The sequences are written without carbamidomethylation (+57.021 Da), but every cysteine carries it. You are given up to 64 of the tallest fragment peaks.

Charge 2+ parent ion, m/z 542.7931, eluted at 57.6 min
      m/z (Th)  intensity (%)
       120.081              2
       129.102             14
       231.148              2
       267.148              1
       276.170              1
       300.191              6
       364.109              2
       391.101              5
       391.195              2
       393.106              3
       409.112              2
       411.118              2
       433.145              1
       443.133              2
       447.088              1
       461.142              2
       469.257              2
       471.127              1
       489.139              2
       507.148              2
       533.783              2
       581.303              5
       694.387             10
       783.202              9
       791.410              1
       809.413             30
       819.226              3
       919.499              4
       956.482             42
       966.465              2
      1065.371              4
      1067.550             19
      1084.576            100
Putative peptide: KFDLSRATF
P(correct): 99%
Molecular formula: C50H77N13O14; Calculated monoisotopic mass: 1083.5713 Da; Error: +0.3 ppm; Share of listed intensity explained: 69%; Protein: Protein kinase C theta type (PRKCQ, Q04759); Protein's organism: Homo sapiens; Measured neutral mass: 1083.572 Da
Peaks accounted for: 120.081 is immonium F, 276.170 is b2, 391.195 is b3, 533.783 is prec-H2O(2+), 581.303 is y5, 694.387 is y6, 791.410 is y7-H2O, 809.413 is y7, 919.499 is b8, 956.482 is y8, 1084.576 is prec

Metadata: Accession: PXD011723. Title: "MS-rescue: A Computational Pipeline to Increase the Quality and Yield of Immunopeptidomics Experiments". The material is from Homo sapiens. Take into account that no protease digestion was applied to these peptides. For these measurements the instrument was Orbitrap Fusion Lumos.